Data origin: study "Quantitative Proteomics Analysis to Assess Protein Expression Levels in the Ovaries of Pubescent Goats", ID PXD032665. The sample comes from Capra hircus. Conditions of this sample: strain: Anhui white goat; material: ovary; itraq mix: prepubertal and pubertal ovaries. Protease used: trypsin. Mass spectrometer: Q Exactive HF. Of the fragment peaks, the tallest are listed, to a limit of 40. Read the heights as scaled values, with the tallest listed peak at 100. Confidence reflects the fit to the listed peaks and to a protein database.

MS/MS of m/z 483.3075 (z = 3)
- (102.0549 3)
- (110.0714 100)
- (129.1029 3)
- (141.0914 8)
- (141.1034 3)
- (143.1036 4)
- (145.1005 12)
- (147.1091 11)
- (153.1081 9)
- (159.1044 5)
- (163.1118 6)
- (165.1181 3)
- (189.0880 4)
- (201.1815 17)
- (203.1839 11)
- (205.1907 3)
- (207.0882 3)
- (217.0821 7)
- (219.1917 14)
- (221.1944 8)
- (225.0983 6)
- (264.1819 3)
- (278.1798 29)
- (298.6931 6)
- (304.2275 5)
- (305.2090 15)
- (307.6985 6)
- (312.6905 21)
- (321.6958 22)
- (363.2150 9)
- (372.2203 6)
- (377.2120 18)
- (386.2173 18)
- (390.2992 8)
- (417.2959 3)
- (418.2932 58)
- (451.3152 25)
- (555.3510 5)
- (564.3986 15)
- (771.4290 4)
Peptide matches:
#1 [iTRAQ8plex]-IHSEILK[iTRAQ8plex] (confidence 0.98)
Elemental formula: C52[13C]14H114N16[15N]2O17
Mass error: -0.9 ppm
Bond coverage: 6 of 6
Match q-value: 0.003
Precursor neutral mass: 1446.901 Da
Order not fixed by the main ion series: none
Fragment matches:
- (102.0549 3) immonium E
- (110.0714 100) immonium H
- (129.1029 3) ?
- (141.0914 8) ?
- (141.1034 3) ?
- (143.1036 4) ?
- (145.1005 12) ?
- (147.1091 11) ?
- (153.1081 9) ?
- (159.1044 5) ?
- (163.1118 6) ?
- (165.1181 3) ?
- (189.0880 4) ?
- (201.1815 17) ?
- (203.1839 11) ?
- (205.1907 3) ?
- (207.0882 3) int(HS-H2O)
- (217.0821 7) int(SE)
- (219.1917 14) ?
- (221.1944 8) ?
- (225.0983 6) int(HS)
- (264.1819 3) ?
- (278.1798 29) b2(2+)
- (298.6931 6) ?
- (304.2275 5) ?
- (305.2090 15) whole tag
- (307.6985 6) ?
- (312.6905 21) b3-H2O(2+)
- (321.6958 22) b3(2+)
- (363.2150 9) ?
- (372.2203 6) ?
- (377.2120 18) b4-H2O(2+)
- (386.2173 18) b4(2+)
- (390.2992 8) a1
- (417.2959 3) ?
- (418.2932 58) b1
- (451.3152 25) y1
- (555.3510 5) b2
- (564.3986 15) y2
- (771.4290 4) b4